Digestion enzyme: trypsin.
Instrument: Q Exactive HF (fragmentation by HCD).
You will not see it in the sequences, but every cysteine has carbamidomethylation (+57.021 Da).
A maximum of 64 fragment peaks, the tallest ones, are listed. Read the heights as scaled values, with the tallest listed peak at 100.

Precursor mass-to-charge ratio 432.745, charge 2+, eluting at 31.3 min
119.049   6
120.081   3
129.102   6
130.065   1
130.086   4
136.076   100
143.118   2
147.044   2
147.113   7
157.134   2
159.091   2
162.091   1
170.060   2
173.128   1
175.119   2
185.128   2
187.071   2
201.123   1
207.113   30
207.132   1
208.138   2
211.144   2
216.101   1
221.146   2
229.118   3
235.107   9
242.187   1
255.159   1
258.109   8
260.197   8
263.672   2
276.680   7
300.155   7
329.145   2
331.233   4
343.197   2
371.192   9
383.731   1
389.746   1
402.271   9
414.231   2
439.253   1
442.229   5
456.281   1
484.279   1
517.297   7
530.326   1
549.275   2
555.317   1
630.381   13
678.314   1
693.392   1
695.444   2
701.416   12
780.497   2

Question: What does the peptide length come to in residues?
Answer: It has 8 residues.

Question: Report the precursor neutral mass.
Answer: In daltons, 863.475, from (m/z − 1.00728) × 2.

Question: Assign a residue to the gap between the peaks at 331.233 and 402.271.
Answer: Peak-to-peak difference 71.038; matches alanine (A), residue mass 71.037.

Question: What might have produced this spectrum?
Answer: YALDAALK
Est. probability: 99%

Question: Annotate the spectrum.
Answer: 147.113 is y1, 260.197 is y2, 331.233 is y3, 402.271 is y4, 517.297 is y5, 630.381 is y6, 701.416 is y7, 235.107 is b2, 129.102 is y1-H2O, 130.086 is y1-NH3, 242.187 is y2-H2O, 207.113 is a2, 157.134 is int AL-CO, 185.128 is int AL, 187.071 is int DA, 201.123 is int LD-CO, 229.118 is int LD, 258.109 is int DAA, 300.155 is int ALD, 371.192 is int ALDA, 136.076 is Imm-Y